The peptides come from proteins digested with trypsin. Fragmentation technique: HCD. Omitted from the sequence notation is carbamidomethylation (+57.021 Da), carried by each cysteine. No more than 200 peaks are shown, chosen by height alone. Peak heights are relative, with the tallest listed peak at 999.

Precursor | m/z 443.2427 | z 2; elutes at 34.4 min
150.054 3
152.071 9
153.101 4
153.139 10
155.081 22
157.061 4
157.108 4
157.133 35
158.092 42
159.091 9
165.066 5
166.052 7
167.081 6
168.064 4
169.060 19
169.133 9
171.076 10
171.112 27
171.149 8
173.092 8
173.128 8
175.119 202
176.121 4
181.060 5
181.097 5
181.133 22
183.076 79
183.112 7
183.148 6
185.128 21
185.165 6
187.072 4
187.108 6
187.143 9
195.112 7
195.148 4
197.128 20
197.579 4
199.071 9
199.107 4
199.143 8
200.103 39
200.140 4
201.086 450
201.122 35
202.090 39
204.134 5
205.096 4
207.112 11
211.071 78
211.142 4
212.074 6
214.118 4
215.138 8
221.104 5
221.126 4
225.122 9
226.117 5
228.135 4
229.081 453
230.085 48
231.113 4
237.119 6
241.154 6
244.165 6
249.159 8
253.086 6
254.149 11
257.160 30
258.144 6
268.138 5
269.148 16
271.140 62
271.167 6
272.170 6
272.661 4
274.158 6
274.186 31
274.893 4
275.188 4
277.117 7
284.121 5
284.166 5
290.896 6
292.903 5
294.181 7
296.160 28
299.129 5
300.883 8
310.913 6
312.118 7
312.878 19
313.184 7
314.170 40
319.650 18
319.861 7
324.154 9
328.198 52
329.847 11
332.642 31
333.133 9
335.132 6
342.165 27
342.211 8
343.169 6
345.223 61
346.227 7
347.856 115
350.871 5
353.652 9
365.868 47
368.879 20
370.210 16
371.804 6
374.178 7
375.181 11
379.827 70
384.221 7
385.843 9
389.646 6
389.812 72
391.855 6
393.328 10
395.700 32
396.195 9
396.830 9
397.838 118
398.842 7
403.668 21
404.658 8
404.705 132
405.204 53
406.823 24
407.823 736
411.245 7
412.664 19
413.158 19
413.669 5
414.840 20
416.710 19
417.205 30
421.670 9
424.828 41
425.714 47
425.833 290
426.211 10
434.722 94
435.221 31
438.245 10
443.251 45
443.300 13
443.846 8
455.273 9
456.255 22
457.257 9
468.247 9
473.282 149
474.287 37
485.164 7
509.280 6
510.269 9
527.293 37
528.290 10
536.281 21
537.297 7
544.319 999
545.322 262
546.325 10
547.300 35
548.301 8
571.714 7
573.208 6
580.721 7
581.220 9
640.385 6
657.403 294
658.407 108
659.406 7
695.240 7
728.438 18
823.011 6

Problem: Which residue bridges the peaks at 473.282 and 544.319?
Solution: Taking the difference yields 71.037, in agreement with alanine (A), residue mass 71.037.

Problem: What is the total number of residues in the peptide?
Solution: 8 amino acid residues.

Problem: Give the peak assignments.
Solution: y1 +R = 175.119, y2 +V = 274.186, y3 +A = 345.223, y4 +Q = 473.282, y5 +A = 544.319, y5²⁺ = 272.661, y6 +I = 657.403, y7 +A = 728.438, b2 +[Acetyl]-DA = 229.081, b3 +I = 342.165, y1-H2O = 157.108, y1-NH3 = 158.092, y2-NH3 = 257.160, y3-NH3 = 328.198, y4-H2O = 455.273, y4-NH3 = 456.255, y5-NH3 = 527.293, b2-H2O = 211.071, b3-H2O = 324.154, a2 = 201.086, a3 = 314.170, internal AI-CO = 157.133, internal AV = 171.112, internal AI = 185.128, internal AQ = 200.103, internal AQA = 271.140, internal IAQ = 313.184, internal AQAV = 370.210, internal AIAQ = 384.221, y1 13C = 176.121, a2 13C = 202.090, b2-H2O 13C = 212.074, b2 13C = 230.085, y2 13C = 275.188, b3 13C = 343.169, y3 13C = 346.227, y4-NH3 13C = 457.257, y4 13C = 474.287, y5 13C = 545.322, y5 13C2 = 546.325, y6 13C = 658.407, y6 13C2 = 659.406

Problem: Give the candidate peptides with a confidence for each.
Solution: [Acetyl]-DAIAQAVR
Conf.: high
Lower-ranked matches: none

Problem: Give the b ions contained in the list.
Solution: b2 and b3.

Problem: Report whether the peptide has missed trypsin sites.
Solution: No site was missed.